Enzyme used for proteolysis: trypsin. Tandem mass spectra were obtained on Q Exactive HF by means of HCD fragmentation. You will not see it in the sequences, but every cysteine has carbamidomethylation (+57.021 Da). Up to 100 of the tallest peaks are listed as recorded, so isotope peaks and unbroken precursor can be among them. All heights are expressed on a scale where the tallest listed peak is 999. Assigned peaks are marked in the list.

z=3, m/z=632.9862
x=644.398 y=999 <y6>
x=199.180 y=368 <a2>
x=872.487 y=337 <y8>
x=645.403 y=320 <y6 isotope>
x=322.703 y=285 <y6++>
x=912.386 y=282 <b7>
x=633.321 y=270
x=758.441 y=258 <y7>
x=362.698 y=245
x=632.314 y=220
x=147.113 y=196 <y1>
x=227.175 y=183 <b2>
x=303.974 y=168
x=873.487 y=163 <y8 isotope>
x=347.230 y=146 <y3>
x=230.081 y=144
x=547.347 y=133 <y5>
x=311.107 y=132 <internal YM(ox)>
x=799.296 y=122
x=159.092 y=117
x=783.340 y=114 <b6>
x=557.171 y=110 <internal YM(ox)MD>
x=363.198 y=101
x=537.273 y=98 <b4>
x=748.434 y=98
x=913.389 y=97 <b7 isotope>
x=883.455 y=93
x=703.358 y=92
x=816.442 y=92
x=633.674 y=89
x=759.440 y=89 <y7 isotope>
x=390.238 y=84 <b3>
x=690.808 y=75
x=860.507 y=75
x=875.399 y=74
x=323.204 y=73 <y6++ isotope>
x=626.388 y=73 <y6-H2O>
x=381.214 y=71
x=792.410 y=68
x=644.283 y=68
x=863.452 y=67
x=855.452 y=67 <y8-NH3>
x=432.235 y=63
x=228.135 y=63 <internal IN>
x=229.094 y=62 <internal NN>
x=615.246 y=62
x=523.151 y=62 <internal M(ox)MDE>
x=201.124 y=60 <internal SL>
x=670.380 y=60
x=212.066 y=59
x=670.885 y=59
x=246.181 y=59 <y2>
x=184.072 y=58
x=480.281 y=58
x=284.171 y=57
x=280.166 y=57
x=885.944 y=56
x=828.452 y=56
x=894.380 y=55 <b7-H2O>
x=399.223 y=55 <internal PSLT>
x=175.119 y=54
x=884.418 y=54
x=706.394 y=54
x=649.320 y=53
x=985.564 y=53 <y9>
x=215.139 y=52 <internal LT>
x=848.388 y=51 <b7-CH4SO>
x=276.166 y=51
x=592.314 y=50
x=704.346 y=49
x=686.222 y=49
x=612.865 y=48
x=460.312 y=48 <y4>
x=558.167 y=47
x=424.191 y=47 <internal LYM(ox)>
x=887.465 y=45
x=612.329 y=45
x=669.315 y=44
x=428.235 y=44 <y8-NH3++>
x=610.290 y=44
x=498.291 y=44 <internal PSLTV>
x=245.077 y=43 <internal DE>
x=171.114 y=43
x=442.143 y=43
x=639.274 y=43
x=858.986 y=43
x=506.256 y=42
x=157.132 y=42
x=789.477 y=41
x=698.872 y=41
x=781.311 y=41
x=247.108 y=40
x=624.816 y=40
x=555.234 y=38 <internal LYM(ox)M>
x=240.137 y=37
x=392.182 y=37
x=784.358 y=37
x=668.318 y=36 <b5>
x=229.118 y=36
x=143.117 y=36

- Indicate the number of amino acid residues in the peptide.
  16 amino acid residues.

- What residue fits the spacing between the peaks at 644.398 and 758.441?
  Peak-to-peak difference 114.043; matches asparagine (N), residue mass 114.043.

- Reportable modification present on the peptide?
  Yes: oxidation on M4.

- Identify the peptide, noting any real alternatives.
  ILYM(ox)MDEINNPSLTVK
Confidence: 85%
Other candidates: ILYMM(ox)DEINNPSLTVK 15%
The peaks do not settle the modification site.

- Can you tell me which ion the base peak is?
  The peak at m/z 644.398 is assigned to y6, which represents the last 6 residues (PSLTVK), charge 1+.

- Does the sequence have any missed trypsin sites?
  Count: 0.

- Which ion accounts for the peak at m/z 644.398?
  At m/z 644.398 the ion is y6, which denotes the last 6 residues (PSLTVK), charge 1+.

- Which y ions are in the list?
  y1, y2, y3, y4, y5, y6, y7, y8 and y9.